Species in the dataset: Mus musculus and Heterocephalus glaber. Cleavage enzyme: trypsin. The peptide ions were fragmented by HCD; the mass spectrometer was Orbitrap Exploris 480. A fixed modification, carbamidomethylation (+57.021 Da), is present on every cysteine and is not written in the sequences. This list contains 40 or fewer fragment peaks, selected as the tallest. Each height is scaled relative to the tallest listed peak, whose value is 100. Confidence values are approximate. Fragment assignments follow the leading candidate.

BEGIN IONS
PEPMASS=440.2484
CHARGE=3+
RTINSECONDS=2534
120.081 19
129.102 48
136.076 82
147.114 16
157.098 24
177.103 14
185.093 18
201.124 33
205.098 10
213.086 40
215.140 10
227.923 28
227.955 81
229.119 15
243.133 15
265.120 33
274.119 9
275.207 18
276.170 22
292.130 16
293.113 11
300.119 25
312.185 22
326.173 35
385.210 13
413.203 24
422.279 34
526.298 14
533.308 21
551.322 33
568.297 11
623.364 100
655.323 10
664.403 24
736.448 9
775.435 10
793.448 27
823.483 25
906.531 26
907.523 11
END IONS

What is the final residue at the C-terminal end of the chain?
Lysine [K].

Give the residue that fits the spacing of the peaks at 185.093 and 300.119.
The spacing comes out at 115.026. That corresponds to aspartate (D), residue mass 115.027.

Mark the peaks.
y1 +K 147.114, y2 +K 275.207, y3 +F 422.279, y4 +E 551.322, y5 +I 664.403, y6 +E 793.448, y7 +L 906.531, b2 +SP 185.093, b3 +D 300.119, b4 +I 413.203, b5 +L 526.298, b6 +E 655.323, y1-H2O 129.102, y4-H2O 533.308, y6-H2O 775.435, a2 157.098, a4 385.210, int PDI 326.173, int PDILE 568.297, immonium F 120.081

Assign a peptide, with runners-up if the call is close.
SPDILEIEFKK (prob. 0.99)

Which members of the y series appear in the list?
y1, y2, y3, y4, y5, y6 and y7.